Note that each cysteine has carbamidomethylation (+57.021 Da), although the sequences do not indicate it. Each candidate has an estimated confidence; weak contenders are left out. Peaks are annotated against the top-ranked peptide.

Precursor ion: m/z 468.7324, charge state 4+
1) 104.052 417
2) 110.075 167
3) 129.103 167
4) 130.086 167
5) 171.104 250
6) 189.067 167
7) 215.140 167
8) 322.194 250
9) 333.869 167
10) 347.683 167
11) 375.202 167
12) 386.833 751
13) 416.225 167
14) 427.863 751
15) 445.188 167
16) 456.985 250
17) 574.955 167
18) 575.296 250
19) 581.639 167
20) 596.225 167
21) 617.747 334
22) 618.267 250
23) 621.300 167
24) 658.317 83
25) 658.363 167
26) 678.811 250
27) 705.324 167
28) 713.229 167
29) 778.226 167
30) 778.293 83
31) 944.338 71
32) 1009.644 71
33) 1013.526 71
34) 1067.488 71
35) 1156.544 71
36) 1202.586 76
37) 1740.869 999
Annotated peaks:
- y6++, 347.683
- y10++, 621.300
- y11++, 678.811
- y15+, 1740.869
- b2+, 189.067
- b11++, 658.317
- y9-H2O+, 1067.488
- imm. M, 104.052
ID: MGTLIDRFEDHEGPVR (confidence 0.90)
Modified residues: none; Chemical formula: C80H126N24O26S; Intensity explained: 28%; Bond coverage: 6 of 15; Neutral mass: 1870.900 Da; Order taken from the database: T3-I5, R7-D10, E12-R16

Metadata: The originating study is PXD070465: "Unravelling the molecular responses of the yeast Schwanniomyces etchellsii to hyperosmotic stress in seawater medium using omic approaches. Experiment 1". Experimental condition: organism: Schwanniomyces etchellsii; strain: CECT 11406; material: yeast cells. Enzyme used for proteolysis: trypsin. The experiment used TripleTOF 6600+ as its mass spectrometer.